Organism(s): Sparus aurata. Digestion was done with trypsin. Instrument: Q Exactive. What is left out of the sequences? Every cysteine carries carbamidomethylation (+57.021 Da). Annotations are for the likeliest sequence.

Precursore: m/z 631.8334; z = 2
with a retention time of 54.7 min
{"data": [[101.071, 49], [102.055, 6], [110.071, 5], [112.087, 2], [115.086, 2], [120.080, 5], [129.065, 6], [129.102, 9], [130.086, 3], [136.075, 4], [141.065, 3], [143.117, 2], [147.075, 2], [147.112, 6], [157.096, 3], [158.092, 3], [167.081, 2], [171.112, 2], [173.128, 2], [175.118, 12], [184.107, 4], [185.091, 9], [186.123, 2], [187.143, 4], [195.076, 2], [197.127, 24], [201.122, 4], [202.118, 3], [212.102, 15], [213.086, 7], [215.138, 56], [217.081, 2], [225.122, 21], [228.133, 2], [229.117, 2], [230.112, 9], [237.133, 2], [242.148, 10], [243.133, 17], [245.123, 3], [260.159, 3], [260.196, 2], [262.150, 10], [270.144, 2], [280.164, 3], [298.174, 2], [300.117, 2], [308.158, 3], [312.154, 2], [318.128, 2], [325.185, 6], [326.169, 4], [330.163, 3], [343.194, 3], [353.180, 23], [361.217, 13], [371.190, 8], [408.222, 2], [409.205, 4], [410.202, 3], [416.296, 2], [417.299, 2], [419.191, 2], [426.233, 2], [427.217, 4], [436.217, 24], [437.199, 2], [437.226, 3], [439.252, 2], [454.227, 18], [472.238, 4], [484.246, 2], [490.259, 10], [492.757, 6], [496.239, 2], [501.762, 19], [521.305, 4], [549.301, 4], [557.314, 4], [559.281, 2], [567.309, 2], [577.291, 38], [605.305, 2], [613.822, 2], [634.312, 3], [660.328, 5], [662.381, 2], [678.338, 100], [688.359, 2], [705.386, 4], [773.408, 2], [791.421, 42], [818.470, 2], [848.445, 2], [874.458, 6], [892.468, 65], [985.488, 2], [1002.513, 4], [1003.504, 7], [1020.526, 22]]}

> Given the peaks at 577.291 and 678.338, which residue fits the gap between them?
Between the peaks lies a gap of 101.047, matching threonine (T), for which the residue mass is 101.048.

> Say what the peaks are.
678.338 [y6], 892.468 [y8], 215.138 [a2], 101.071 [imm(Q)], 791.421 [y7], 577.291 [y5], 353.180 [b3-H2O], 1020.526 [y9], 225.122 [b2-H2O], 501.762 [y9-H2O++], 454.227 [b4-H2O], 243.133 [b2], 212.102 [internal QT-H2O], 361.217 [y3], 175.118 [y1], 490.259 [y4], 262.150 [y2], 242.148 [internal LQ], 230.112 [internal QT], 371.190 [b3], 1003.504 [y9-NH3], 874.458 [y8-H2O], 102.055 [a1], 660.328 [y6-H2O], 201.122 [internal EV-CO], 472.238 [b4], 1002.513 [y9-H2O], 202.118 [internal QT-CO], 245.123 [y2-NH3], 343.194 [a3], 158.092 [y1-NH3], 567.309 [y10++], 112.087 [imm(R-NH3)], 318.128 [internal TSE], 217.081 [internal SE], 300.117 [internal TSE-H2O], 229.117 [internal EV], 559.281 [y5-H2O]

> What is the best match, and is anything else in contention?
ELQTLTSEVSR (99%)